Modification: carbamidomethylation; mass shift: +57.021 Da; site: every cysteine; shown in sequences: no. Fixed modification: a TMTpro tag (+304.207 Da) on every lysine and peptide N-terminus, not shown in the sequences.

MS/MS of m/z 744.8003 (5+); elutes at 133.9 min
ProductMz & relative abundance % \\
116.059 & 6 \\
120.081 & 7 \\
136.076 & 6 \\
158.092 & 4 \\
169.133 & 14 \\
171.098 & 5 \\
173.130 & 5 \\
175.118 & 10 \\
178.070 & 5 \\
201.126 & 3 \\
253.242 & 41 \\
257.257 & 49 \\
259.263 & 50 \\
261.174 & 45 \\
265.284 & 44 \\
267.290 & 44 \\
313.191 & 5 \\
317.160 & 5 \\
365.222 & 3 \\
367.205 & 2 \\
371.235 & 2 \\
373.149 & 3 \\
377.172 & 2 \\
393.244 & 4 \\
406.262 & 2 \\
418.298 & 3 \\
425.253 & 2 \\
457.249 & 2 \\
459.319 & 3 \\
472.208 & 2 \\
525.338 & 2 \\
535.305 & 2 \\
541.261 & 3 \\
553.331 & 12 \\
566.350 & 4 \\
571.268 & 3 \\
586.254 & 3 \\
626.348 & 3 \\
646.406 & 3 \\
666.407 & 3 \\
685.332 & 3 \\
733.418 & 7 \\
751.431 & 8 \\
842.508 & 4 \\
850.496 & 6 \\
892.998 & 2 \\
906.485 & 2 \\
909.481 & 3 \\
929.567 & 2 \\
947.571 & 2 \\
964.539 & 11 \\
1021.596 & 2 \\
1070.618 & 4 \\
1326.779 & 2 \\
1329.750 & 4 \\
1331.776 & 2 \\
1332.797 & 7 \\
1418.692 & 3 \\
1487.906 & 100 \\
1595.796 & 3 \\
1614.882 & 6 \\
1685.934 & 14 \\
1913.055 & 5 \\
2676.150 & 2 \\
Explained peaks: 566.350 y2 +DK, 909.481 y5 +EDV, 1614.882 y9, 1685.934 y10 +A, 892.998 y11^2+ +V, 1913.055 y12 +Q, 406.262 b1 +T, 553.331 b2 +F, 751.431 b4 +PT, 850.496 b5 +V, 964.539 b6 +N, 733.418 b4-18, 1418.692 b11-17, 525.338 a2, 120.081 imm(F)
Assignment: TFPTVNPSTGEVICQVAEGSKEDVDK
Confidence: 90%
Modifications: only the fixed ones | Precursor error: +2.8 ppm | Explained intensity: 15% | Bond coverage: 11 of 25 | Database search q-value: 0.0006 | Residues the ladder does not order: P3-T4, P7-C14, E18-K21, E22-V24, D25-K26

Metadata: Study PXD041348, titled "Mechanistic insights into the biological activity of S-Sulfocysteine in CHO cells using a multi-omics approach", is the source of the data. Sample origin: Cricetulus griseus. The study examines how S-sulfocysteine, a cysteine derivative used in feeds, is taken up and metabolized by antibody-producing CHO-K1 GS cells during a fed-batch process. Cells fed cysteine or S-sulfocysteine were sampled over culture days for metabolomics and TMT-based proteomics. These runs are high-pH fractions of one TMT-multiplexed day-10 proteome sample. Recorded for this sample: run type: fraction series; strain: CHO-K1 GS; material: cells; extract: tryptic peptides, high pH reversed-phase fraction; fraction: fraction 3. Peptides were produced with trypsin as the protease. The peptides were measured on timsTOF Pro.